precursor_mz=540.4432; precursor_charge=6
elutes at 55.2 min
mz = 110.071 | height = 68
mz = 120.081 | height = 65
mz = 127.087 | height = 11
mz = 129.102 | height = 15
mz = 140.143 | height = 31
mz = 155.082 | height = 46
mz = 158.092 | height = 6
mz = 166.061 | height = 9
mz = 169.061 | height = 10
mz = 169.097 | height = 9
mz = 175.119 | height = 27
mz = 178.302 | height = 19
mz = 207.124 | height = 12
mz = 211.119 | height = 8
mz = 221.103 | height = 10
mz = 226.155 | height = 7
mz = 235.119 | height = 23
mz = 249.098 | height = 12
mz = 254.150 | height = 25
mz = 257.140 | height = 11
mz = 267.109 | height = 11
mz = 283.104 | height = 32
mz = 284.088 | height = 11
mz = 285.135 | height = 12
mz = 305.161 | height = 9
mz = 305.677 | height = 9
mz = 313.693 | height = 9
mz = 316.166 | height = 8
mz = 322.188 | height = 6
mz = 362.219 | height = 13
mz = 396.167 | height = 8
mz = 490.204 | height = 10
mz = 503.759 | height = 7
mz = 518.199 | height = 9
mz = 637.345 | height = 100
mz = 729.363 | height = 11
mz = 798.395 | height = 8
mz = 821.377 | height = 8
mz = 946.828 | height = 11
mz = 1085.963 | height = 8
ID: QGDPHGKFALPPGVLEHFETATRDPAFFR [60%]
Peak labels: [(110.07, "imm. H"), (120.08, "imm. F"), (127.09, "internal PG-28"), (155.08, "internal PG"), (158.09, "a2"), (169.06, "b2-17"), (169.10, "internal PA"), (175.12, "y1"), (207.12, "internal PH-28"), (235.12, "internal PH"), (249.10, "internal EH-18"), (254.15, "internal PGV"), (257.14, "internal HF-28"), (267.11, "internal EH"), (283.10, "b3-18"), (284.09, "b3-17"), (285.14, "internal HF"), (305.16, "y2-17"), (316.17, "internal PAF"), (322.19, "y2"), (518.20, "b5-17"), (637.35, "y5"), (729.36, "y12^2")]

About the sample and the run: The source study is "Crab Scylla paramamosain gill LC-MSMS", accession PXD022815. Organism: Scylla paramamosain. The proteins were cleaved with trypsin. MS/MS on Orbitrap Fusion Lumos, fragmentation by HCD.